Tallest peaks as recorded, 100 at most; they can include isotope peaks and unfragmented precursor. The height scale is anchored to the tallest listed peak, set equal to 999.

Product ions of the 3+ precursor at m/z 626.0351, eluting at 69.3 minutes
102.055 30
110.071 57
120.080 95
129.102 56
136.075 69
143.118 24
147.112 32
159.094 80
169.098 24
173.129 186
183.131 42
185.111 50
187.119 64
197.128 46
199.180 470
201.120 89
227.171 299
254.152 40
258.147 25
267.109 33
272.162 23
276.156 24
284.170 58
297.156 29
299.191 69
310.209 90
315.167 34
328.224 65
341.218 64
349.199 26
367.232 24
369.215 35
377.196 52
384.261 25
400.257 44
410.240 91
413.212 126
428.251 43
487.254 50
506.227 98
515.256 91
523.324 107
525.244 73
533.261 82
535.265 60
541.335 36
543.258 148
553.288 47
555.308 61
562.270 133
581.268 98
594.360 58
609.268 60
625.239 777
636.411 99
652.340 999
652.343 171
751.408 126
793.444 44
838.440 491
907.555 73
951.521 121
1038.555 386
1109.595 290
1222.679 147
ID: LLTVGGILASISVPAAHEK
Probability: 99%
Chemical formula: C85H146N22O25
Calculated mass: 1875.0829 Da
Precursor mass error: +0.3 ppm
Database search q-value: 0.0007
Precursor neutral mass: 1875.083 Da
Stretches of unproven order: L1-T3, V4-G6, P14-A16
Annotated peaks: 102.055 = immonium E | 110.071 = immonium H | 129.102 = y1-H2O | 147.112 = y1 | 169.098 = int. PA | 197.128 = int. VP | 199.180 = a2 | 254.152 = int. LAS-H2O | 258.147 = y2-H2O | 267.109 = int. HE | 272.162 = int. LAS | 276.156 = y2 | 310.209 = b3-H2O | 315.167 = int. TVGG | 328.224 = b3 | 341.218 = int. GGIL | 377.196 = int. PAAH | 413.212 = y3 | 523.324 = b6-H2O | 541.335 = b6 | 555.308 = y11(2+) | 636.411 = b7-H2O | 652.340 = y6 | 751.408 = y7 | 838.440 = y8 | 907.555 = b10-H2O | 951.521 = y9 | 1038.555 = y10 | 1109.595 = y11 | 1222.679 = y12

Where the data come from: Protease for the digest: trypsin.